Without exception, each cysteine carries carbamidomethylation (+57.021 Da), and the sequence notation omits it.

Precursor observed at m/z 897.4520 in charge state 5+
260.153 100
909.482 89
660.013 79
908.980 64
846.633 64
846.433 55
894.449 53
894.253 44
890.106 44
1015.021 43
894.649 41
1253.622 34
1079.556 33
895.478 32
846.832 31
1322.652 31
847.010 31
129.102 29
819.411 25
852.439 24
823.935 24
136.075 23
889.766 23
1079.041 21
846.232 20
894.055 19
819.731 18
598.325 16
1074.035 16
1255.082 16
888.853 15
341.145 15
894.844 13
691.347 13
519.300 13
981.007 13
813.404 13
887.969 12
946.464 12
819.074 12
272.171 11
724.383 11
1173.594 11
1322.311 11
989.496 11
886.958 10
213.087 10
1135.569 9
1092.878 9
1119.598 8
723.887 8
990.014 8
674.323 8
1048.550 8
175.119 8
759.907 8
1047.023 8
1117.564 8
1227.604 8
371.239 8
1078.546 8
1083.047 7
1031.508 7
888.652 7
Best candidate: [Acetyl]-VDSVYRTRSLGVAAEGLPDQYADGEAARVWQLYIGDTRSR 90%
Modified residues: acetylation on the N-terminus
Calculated monoisotopic mass: 4482.2316 Da
Precursor error: -1.8 ppm
Explained intensity: 76%
Measured neutral mass: 4482.224 Da
Residues whose order the peaks leave open: V1-D2, S3-A13, A14-E15, P18-D19, Y21-A22, G24-I34, G35-D36, T37-S39
Fragment ions: {"y1": 175.119, "y4": 519.300, "y4++": 260.153, "y6": 691.347, "y17+++": 660.013, "y18++": 1047.023, "y21+++": 819.074, "y23+++": 889.766, "y25+++": 946.464, "y38^5": 846.232, "b13++": 723.887, "b15++": 823.935, "b16++": 852.439, "b17++": 908.980, "b19++": 1015.021, "b20++": 1079.041, "b23++": 1253.622, "b36+++": 1322.311, "y6-NH3": 674.323, "y15-NH3++": 887.969, "y17-NH3++": 981.007, "y19-NH3++": 1074.035, "precursor-NH3^5": 894.055, "PD internal": 213.087, "PDQ internal": 341.145, "immonium Y": 136.075, "b13++ M+1": 724.383, "y21+++ M+1": 819.411, "y38^5 M+1": 846.433, "y38^5 M+2": 846.633, "y38^5 M+3": 846.832, "y23+++ M+1": 890.106, "precursor-NH3^5 M+1": 894.253, "precursor-NH3^5 M+2": 894.449, "precursor-NH3^5 M+3": 894.649, "b17++ M+1": 909.482, "b36+++ M+1": 1322.652}

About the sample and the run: organism=Homo sapiens. For digestion, trypsin was used. The data were collected using HCD fragmentation.